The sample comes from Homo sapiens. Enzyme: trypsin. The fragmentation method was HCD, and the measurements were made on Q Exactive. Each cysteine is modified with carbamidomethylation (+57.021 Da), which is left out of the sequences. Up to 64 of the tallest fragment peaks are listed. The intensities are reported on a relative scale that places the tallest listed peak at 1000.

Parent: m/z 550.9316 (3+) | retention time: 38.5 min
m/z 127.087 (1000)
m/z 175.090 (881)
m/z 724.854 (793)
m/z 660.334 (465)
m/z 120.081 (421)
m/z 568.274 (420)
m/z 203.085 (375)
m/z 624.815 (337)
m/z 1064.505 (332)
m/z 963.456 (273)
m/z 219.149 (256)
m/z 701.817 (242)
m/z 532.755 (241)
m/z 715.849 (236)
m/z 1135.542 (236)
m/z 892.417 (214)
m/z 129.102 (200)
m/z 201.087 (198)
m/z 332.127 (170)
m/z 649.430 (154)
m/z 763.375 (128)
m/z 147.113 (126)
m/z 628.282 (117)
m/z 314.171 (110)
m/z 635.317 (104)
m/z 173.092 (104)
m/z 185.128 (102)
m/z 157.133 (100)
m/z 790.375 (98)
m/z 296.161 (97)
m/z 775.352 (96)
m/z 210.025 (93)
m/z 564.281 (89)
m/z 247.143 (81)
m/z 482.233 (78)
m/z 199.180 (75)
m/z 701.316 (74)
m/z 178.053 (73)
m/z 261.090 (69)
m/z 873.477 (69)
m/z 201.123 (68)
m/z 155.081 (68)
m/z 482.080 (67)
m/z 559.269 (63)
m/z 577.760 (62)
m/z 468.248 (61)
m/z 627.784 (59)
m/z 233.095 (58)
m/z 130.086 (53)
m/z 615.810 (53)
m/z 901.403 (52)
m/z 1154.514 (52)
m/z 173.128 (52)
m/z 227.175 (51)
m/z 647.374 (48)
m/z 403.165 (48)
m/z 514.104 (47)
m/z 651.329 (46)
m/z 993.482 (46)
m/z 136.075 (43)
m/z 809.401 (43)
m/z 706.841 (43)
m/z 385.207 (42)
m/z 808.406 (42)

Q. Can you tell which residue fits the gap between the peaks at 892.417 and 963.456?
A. The interval measures 71.039 and matches alanine (A), residue mass 71.037.

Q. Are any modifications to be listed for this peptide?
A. None.

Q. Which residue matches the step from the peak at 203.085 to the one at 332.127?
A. The spacing comes out at 129.042. That corresponds to glutamate (E), residue mass 129.043.

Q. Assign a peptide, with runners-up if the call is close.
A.
1. AMEALATAEQACKEK, high

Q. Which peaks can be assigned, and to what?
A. 147.113 y1 +K, 564.281 y4 +CKE, 635.317 y5 +A, 763.375 y6 +Q, 892.417 y7 +E, 963.456 y8 +A, 482.233 y8(2+), 1064.505 y9 +T, 532.755 y9(2+), 1135.542 y10 +A, 568.274 y10(2+), 624.815 y11(2+) +L, 660.334 y12(2+) +A, 724.854 y13(2+) +E, 790.375 y14(2+) +M, 203.085 b2 +AM, 332.127 b3 +E, 403.165 b4 +A, 129.102 y1-H2O, 130.086 y1-NH3, 559.269 y10-H2O(2+), 615.810 y11-H2O(2+), 651.329 y12-H2O(2+), 715.849 y13-H2O(2+), 175.090 a2, 155.081 internal AT-H2O, 157.133 internal AL-CO, 173.092 internal AT, 185.128 internal AL, 201.087 internal EA, 233.095 internal ME-CO, 261.090 internal ME, 296.161 internal EAL-H2O, 314.171 internal EAL, 385.207 internal EALA

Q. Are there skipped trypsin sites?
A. 1: after K13.

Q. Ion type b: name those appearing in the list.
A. b2, b3 and b4.

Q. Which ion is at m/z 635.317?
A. Peak m/z 635.317 -> y5: the last 5 residues (ACKEK), charge 1+.

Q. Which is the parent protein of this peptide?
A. Ribosome-binding protein 1 (RRBP1, Q9P2E9), residues 1027 to 1041.